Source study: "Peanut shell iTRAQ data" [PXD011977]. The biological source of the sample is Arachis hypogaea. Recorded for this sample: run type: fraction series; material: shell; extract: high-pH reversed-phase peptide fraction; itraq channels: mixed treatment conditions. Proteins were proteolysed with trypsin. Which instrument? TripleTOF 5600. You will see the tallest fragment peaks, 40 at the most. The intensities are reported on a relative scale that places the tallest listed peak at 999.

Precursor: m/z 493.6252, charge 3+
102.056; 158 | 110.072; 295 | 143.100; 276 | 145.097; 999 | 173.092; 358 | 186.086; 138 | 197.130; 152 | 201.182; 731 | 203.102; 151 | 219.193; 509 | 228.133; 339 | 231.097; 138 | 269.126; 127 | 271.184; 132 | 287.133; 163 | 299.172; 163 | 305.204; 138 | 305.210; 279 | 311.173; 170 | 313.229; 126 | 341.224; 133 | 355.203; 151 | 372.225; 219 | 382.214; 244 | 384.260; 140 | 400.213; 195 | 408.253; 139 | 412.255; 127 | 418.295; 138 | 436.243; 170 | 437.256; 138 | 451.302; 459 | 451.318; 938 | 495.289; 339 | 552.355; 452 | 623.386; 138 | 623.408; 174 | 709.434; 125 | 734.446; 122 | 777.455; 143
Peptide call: TAGGLLLTEATK(+304.21) 99%
Modified residues: an iTRAQ 8-plex tag on K12
Elemental formula: C58[13C]7H115N16[15N]O21
Calculated monoisotopic mass: 1477.8659 Da
Bonds covered: 6 of 11
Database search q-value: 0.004
Residues whose order the peaks leave open: T1-A2, L6-E9
Peak annotations:
102.056; 158 (imm(E)) | 110.072; 295 (?) | 143.100; 276 (?) | 145.097; 999 (a(2)) | 173.092; 358 (b(2)) | 186.086; 138 (int AGG) | 197.130; 152 (?) | 201.182; 731 (?) | 203.102; 151 (int TE-CO) | 219.193; 509 (?) | 228.133; 339 (int GGL) | 231.097; 138 (int TE) | 269.126; 127 (b(4)-H2O) | 271.184; 132 (?) | 287.133; 163 (b(4)) | 299.172; 163 (int AGGL) | 305.204; 138 (?) | 305.210; 279 (whole tag) | 311.173; 170 (?) | 313.229; 126 (?) | 341.224; 133 (?) | 355.203; 151 (?) | 372.225; 219 (a(5)) | 382.214; 244 (b(5)-H2O) | 384.260; 140 (?) | 400.213; 195 (b(5)) | 408.253; 139 (?) | 412.255; 127 (?) | 418.295; 138 (?) | 436.243; 170 (?) | 437.256; 138 (?) | 451.302; 459 (?) | 451.318; 938 (y(1)) | 495.289; 339 (b(6)-H2O) | 552.355; 452 (y(2)) | 623.386; 138 (?) | 623.408; 174 (y(3)) | 709.434; 125 (b(8)-H2O) | 734.446; 122 (y(4)-H2O) | 777.455; 143 (?)